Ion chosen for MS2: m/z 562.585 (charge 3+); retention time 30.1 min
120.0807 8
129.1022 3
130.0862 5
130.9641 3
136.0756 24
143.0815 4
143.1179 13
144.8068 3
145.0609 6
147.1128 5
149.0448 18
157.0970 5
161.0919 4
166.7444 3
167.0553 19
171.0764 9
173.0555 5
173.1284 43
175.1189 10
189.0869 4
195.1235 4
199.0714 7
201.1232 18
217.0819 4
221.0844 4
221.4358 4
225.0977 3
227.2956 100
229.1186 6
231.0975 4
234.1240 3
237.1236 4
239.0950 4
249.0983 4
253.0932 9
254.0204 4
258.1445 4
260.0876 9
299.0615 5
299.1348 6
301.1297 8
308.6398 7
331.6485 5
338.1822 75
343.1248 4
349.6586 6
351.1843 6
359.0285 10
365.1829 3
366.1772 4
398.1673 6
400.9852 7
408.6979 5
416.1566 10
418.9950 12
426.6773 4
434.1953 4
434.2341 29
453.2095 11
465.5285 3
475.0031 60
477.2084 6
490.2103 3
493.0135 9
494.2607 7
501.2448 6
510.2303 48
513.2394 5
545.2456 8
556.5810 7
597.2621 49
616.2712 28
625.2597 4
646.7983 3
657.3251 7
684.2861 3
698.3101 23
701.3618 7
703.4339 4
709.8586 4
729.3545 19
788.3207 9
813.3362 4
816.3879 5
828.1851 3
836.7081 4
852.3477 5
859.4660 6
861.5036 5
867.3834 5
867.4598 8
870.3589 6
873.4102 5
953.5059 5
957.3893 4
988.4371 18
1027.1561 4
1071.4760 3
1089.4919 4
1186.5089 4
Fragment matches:
y1	175.1189
y2	338.1822
y3	453.2095
y4	510.2303
y5	597.2621
y5^2+	299.1348
y6	698.3101
y6^2+	349.6586
y7	813.3362
y8	870.3589
y9	957.3893
b2	201.1232
b4	501.2448
b5	616.2712
b5^2+	308.6398
b6	729.3545
b6^2+	365.1829
b7	816.3879
b7^2+	408.6979
b8	873.4102
b9	988.4371
b10	1089.4919
b10^2+	545.2456
y7-H2O^2+	398.1673
y8-H2O	852.3477
y8-H2O^2+	426.6773
b10-H2O	1071.4760
a2	173.1284
a6	701.3618
precursor-H2O^3+	556.5810
internal SG	145.0609
internal TS-CO	161.0919
internal TS-H2O	171.0764
internal GD	173.0555
internal TS	189.0869
internal DT-H2O	199.0714
internal DT	217.0819
internal HD-CO	225.0977
internal DI	229.1186
internal HD	253.0932
internal ISG	258.1445
internal SGD	260.0876
internal YH	301.1297
internal HDI	366.1772
internal YHD	416.1566
imm. Y	136.0756
Top hit: SLYHDISGDTSGDYR
Probability correct: 0.99
PTMs: none | Elemental formula: C71H104N20O28 | Monoisotopic mass: 1684.7329 Da | Explained intensity: 54% | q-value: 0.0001 | Taxon: Homo sapiens | Measured neutral mass: 1684.733 Da

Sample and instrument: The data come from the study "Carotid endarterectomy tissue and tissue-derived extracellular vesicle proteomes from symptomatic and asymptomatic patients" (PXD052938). The sample is from Homo sapiens. The digest was prepared with trypsin. The instrument was Orbitrap Exploris 480, and the fragmentation method was HCD.